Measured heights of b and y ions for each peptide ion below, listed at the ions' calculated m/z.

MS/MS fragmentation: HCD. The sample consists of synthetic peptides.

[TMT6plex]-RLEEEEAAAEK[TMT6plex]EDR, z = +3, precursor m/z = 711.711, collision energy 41
175.119; 100 "y1"
980.007; 45 "b13(2+)"
290.146; 42 "y2"
508.267; 32 "b6(2+)"
543.785; 20 "b7(2+)"
386.271; 18 "b1"
559.804; 18 "y8(2+)"
579.304; 15 "b8(2+)"
1015.526; 15 "b6"
443.745; 14 "b5(2+)"
388.727; 12 "y4(2+)"
886.483; 12 "b5"
628.398; 11 "b3"
874.431; 11 "y13(2+)"
757.441; 10 "b4"
624.325; 9 "y9(2+)"
1357.680; 9 "b10"
922.494; 8 "b12(2+)"
614.822; 6 "b9(2+)"
688.846; 6 "y10(2+)"
976.526; 6 "y6"
1047.563; 6 "y7"
1086.563; 6 "b7"
1118.600; 6 "y8"
1157.600; 6 "b8"
314.703; 5 "b3(2+)"
379.224; 5 "b4(2+)"
419.188; 5 "y3"
524.285; 5 "y7(2+)"
679.344; 5 "b10(2+)"
753.368; 5 "y11(2+)"
776.446; 5 "y4"
857.972; 5 "b11(2+)"
1228.637; 5 "b9"
488.767; 4 "y6(2+)"
905.489; 4 "y5"
1247.643; 4 "y9"
453.248; 3 "y5(2+)"
817.889; 3 "y12(2+)"
1376.686; 3 "y10"
193.639; 2 "b1(2+)"
499.355; 2 "b2"

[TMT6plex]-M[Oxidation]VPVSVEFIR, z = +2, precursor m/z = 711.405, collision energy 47
175.119; 100 "y1"
435.271; 44 "y3"
377.206; 36 "b1"
946.536; 25 "y8"
476.274; 16 "b2"
288.203; 14 "y2"
663.382; 10 "y5"
750.414; 8 "y6"
1045.604; 8 "y9"
759.427; 6 "b5"
564.314; 5 "y4"
672.395; 4 "b4"
849.483; 3 "y7"
858.496; 1 "b6"

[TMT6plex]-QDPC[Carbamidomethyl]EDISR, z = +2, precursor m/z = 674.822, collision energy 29
473.256; 100 "b2"
876.388; 93 "y7"
375.235; 34 "y3"
974.409; 31 "b6"
358.229; 10 "b1"
175.119; 7 "y1"
490.262; 7 "y4"
859.382; 7 "b5"
991.415; 7 "y8"
1087.493; 7 "b7"
1174.525; 3 "b8"

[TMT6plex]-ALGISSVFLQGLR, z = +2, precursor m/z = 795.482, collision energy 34
301.207; 100 "b1"
414.291; 59 "b2"
1176.674; 45 "y11"
471.313; 44 "b3"
175.119; 41 "y1"
1006.568; 37 "y9"
1289.758; 37 "y12"
584.397; 35 "b4"
857.529; 28 "b7"
1004.598; 24 "b8"
758.461; 19 "b6"
671.429; 14 "b5"
1117.682; 13 "b9"
919.536; 12 "y8"
345.224; 11 "y3"
733.436; 11 "y6"
1119.652; 10 "y10"
473.283; 8 "y4"
832.504; 8 "y7"
1245.740; 8 "b10"
586.367; 6 "y5"
1415.846; 6 "b12"
1302.762; 5 "b11"
288.203; 2 "y2"

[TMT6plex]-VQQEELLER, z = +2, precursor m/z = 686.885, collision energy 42
175.119; 100 "y1"
843.441; 54 "b5"
329.239; 40 "b1"
457.297; 33 "b2"
714.398; 30 "b4"
530.330; 23 "y4"
585.356; 20 "b3"
956.525; 20 "b6"
659.372; 13 "y5"
1044.532; 12 "y8"
304.162; 10 "y2"
417.246; 9 "y3"
916.473; 6 "y7"
788.415; 5 "y6"
1069.609; 5 "b7"

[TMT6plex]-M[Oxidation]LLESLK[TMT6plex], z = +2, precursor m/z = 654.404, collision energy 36
576.392; 100 "y3"
376.276; 92 "y1"
705.434; 78 "y4"
931.603; 76 "y6"
818.518; 73 "y5"
377.206; 46 "b1"
489.360; 32 "y2"
490.290; 25 "b2"
603.374; 16 "b3"
732.416; 16 "b4"
819.448; 5 "b5"

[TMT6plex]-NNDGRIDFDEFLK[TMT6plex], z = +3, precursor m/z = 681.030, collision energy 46
376.276; 100 "y1"
573.283; 91 "b3"
489.360; 47 "y2"
507.762; 41 "b7(2+)"
630.304; 36 "b4"
638.810; 36 "b9(2+)"
636.428; 27 "y3"
344.213; 25 "b1"
393.706; 24 "b5(2+)"
458.256; 24 "b2"
765.471; 17 "y4"
734.904; 9 "y10(2+)"
880.498; 9 "y5"
1276.612; 9 "b9"
1027.566; 8 "y6"
703.331; 7 "b10(2+)"
1014.517; 7 "b7"
1142.593; 7 "y7"
786.406; 6 "b5"
450.248; 4 "b6(2+)"
1405.655; 4 "b10"

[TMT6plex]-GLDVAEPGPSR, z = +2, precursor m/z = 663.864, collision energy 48
515.303; 100 "b3"
513.278; 60 "y5"
614.371; 29 "b4"
175.119; 25 "y1"
287.192; 23 "b1"
685.408; 17 "b5"
400.276; 11 "b2"
812.426; 9 "y8"
814.451; 7 "b6"
416.225; 6 "y4"
642.321; 2 "y6"
713.358; 2 "y7"
262.151; 1 "y2"

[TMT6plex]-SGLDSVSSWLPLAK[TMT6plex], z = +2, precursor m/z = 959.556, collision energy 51
602.335; 100 "b4"
374.224; 40 "b2"
689.367; 40 "b5"
317.202; 31 "b1"
376.276; 24 "y1"
487.308; 21 "b3"
447.313; 18 "y2"
657.450; 11 "y4"
788.435; 11 "b6"
875.467; 9 "b7"
560.397; 5 "y3"
962.499; 4 "b8"

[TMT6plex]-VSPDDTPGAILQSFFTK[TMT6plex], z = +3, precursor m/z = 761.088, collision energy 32
844.425; 100 "b6"
624.392; 95 "y3"
1069.536; 77 "b9"
858.492; 75 "y5"
477.323; 73 "y2"
771.460; 57 "y4"
376.276; 55 "y1"
1182.620; 49 "b10"
986.551; 46 "y6"
743.377; 38 "b5"
1099.635; 23 "y7"
1295.704; 19 "b11"
998.499; 14 "b8"
416.271; 10 "b2"
628.350; 8 "b4"
329.239; 7 "b1"
493.779; 3 "y6(2+)"
719.419; 3 "y11(2+)"
1212.719; 2 "y8"
1423.763; 2 "b12"

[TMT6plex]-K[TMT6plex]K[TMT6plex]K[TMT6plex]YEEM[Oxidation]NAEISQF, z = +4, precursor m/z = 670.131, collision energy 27
728.755; 100 "b10(3+)"
766.450; 59 "b11(3+)"
166.086; 32 "y1"
795.460; 30 "b12(3+)"
838.147; 12 "b13(3+)"
685.741; 11 "b9(3+)"
294.145; 7 "y2"
1092.629; 5 "b10(2+)"
381.177; 4 "y3"
662.062; 4 "b8(3+)"
808.384; 3 "y7"

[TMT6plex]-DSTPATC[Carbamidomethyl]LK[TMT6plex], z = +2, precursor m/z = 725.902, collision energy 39
918.528; 100 "y6"
376.276; 89 "y1"
533.277; 75 "b3"
345.197; 69 "b1"
432.229; 49 "b2"
649.390; 26 "y3"
750.438; 23 "y4"
1106.608; 23 "y8"
489.360; 20 "y2"
701.367; 19 "b5"
802.414; 17 "b6"
821.475; 15 "y5"
962.445; 15 "b7"
1075.529; 14 "b8"
1019.576; 12 "y7"

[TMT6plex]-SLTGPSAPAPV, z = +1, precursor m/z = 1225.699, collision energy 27
843.477; 100 "b7"
1011.567; 49 "b9"
772.440; 19 "b6"
588.355; 15 "b4"
531.334; 14 "b3"
383.229; 8 "y4"
638.351; 8 "y7"
695.372; 8 "y8"
430.286; 7 "b2"
215.139; 5 "y2"
796.420; 4 "y9"
940.530; 4 "b8"
317.202; 2 "b1"
454.266; 2 "y5"
685.408; 2 "b5"
909.504; 2 "y10"
1108.620; 1 "b10"

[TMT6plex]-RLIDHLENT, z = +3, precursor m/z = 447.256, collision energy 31
432.766; 100 "b5(2+)"
364.237; 71 "b4(2+)"
553.830; 30 "b7(2+)"
489.308; 26 "b6(2+)"
727.466; 18 "b4"
610.851; 13 "b8(2+)"
120.066; 9 "y1"
864.525; 9 "b5"
234.108; 3 "y2"
612.439; 1 "b3"